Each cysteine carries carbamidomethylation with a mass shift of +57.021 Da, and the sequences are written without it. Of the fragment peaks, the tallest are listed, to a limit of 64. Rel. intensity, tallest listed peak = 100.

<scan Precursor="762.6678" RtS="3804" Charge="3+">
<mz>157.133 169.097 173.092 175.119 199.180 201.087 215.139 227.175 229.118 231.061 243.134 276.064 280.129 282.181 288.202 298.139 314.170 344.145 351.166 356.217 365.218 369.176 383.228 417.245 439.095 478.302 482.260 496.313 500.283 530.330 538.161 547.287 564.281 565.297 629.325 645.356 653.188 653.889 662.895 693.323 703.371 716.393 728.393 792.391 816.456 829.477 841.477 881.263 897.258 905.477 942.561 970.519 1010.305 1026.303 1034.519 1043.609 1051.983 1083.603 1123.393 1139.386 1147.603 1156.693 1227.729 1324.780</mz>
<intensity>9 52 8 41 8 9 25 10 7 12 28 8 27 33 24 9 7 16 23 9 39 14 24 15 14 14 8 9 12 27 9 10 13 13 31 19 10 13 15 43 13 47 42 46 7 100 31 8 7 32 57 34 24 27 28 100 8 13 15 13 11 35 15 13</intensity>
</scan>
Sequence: CDM(+31.99)VDDEELLELVEM(+15.99)EIR (90%)
Formula: C92H152N22O39S3
Calculated monoisotopic mass: 2284.9749 Da
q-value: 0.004
Organism: Acetivibrio thermocellus
Measured neutral mass: 2284.982 Da
Stretches of unproven order: C1-D2, D6-E7
Interpreted peaks:
175.119 y1
276.064 b2
288.202 y2
356.217 int ELL
417.245 y3
439.095 b3
500.283 y4-CH4SO
538.161 b4
564.281 y4
565.297 y9-H2O^2
629.325 y5-CH4SO
653.188 b5
693.323 y5
728.393 y6-CH4SO
792.391 y6
841.477 y7-CH4SO
897.258 b7
905.477 y7
970.519 y8-CH4SO
1026.303 b8
1034.519 y8
1083.603 y9-CH4SO
1139.386 b9
1147.603 y9

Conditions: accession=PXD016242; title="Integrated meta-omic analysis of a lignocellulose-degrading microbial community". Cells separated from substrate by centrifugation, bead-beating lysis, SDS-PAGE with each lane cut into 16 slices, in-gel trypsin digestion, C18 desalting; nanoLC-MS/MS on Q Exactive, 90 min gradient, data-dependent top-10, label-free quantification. Sample conditions: organism: SEM1b microbial consortium (Ruminiclostridium thermocellum, Coprothermobacter proteolyticus, Methanothermobacter thermautotrophicus and others); material: cells from culture; medium: spruce cellulose medium; time: 13 h. Digestion enzyme: trypsin. Instrument and fragmentation method: Q Exactive, HCD.